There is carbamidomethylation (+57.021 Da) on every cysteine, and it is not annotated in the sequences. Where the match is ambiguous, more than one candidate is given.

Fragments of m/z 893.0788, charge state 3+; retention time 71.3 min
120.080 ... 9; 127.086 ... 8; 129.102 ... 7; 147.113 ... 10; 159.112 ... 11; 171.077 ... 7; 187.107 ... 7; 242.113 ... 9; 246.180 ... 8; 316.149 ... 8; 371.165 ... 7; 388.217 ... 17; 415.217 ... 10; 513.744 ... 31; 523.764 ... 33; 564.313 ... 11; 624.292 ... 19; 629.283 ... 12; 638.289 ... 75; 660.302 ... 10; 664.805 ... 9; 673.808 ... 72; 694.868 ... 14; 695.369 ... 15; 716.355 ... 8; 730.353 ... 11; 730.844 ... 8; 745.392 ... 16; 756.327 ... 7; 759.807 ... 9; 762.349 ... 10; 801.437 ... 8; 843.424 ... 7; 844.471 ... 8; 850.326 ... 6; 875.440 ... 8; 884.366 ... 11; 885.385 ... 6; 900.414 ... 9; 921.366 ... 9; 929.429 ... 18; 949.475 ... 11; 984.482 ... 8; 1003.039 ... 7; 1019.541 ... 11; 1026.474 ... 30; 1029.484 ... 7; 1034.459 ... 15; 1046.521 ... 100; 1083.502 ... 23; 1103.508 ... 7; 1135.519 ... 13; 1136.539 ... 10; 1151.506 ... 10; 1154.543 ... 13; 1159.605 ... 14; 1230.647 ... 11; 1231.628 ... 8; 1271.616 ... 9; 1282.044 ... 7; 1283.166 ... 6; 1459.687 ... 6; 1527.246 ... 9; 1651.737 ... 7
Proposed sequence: GAP(ox)GDRGEAGPP(ox)GPAGFAGPP(ox)GADGQP(ox)GAK 35%
Neutral mass: 2676.215 Da
Peak labels: F immonium at 120.080, y1-H2O+ at 129.102, y1+ at 147.113, b3+ at 242.113, y4+ at 388.217, y11++ at 513.744, b15++ at 660.302, b8+ at 756.327, b17++ at 762.349, y10+ at 929.429, y11+ at 1026.474, y12+ at 1083.502, y13-H2O+ at 1136.539, b13+ at 1151.506, y13+ at 1154.543, b19+ at 1651.737

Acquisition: For digestion, trypsin was used. Acquisition was done on LTQ Orbitrap Velos.